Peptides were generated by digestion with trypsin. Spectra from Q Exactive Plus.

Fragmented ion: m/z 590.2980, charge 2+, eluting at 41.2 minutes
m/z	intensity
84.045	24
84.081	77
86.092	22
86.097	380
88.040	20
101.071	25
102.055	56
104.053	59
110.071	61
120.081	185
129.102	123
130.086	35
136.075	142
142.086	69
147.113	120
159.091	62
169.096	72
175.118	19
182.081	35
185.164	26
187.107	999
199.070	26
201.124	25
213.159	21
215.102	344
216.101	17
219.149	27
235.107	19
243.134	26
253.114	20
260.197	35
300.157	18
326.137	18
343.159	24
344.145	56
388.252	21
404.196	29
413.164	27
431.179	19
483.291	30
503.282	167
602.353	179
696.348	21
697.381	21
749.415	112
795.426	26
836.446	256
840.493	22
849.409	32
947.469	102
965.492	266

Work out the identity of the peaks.
147.11  y1
260.20  y2
388.25  y3
503.28  y4
602.35  y5
749.42  y6
836.45  y7
965.49  y8
215.10  b2
344.15  b3
431.18  b4
129.10  y1-H2O
130.09  y1-NH3
326.14  b3-H2O
413.16  b4-H2O
88.04  a1
187.11  a2
235.11  int SF
343.16  int VDQ
84.05  immonium E-H2O
84.08  immonium K-NH3
86.10  immonium L/I
101.07  immonium Q
102.06  immonium E
120.08  immonium F

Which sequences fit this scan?
DVESFVDQLK, firm

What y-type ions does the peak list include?
y1, y2, y3, y4, y5, y6, y7 and y8.

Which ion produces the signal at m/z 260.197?
m/z 260.197 = y2; the last 2 residues (LK), charge 1+.

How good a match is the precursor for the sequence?
Theoretical m/z = 590.2982, thus error = -0.4 ppm.